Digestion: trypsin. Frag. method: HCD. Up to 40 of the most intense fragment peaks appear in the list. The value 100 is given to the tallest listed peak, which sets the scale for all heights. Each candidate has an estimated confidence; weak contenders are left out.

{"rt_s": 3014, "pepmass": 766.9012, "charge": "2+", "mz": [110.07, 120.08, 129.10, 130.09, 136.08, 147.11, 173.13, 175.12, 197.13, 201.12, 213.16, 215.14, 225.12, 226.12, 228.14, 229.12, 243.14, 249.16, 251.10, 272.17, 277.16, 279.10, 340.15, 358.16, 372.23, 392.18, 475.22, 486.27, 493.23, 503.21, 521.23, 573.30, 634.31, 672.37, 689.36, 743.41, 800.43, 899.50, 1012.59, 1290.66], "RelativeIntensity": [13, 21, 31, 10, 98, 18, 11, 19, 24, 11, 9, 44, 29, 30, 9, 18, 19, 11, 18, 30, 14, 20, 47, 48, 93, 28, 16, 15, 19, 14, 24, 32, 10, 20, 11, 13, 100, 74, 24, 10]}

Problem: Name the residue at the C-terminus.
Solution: Lysine (K)

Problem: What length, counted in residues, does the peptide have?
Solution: The peptide has 14 residues.

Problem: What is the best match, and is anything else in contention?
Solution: ELDYLVGAVSNPQK
Probability: 0.99

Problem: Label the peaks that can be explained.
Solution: 129.10 = y(1)-H2O; 130.09 = y(1)-NH3; 136.08 = Imm-Y; 147.11 = y(1); 201.12 = internal LD-CO; 213.16 = internal LV; 215.14 = a(2); 225.12 = b(2)-H2O; 226.12 = internal PQ; 228.14 = internal VGA; 229.12 = internal LD; 243.14 = b(2); 249.16 = internal YL-CO; 251.10 = internal DY-CO; 277.16 = internal YL; 279.10 = internal DY; 340.15 = b(3)-H2O; 358.16 = b(3); 372.23 = y(3); 392.18 = internal LDY; 486.27 = y(4); 493.23 = a(4); 503.21 = b(4)-H2O; 521.23 = b(4); 573.30 = y(5); 634.31 = b(5); 672.37 = y(6); 743.41 = y(7); 800.43 = y(8); 899.50 = y(9); 1012.59 = y(10); 1290.66 = y(12)

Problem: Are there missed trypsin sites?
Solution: Zero.

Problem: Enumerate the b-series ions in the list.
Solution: b2, b3, b4 and b5.

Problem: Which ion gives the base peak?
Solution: m/z 800.43 is due to y(8), that is, the last 8 residues (GAVSNPQK), charge 1+.

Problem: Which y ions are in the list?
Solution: y1, y3, y4, y5, y6, y7, y8, y9, y10 and y12.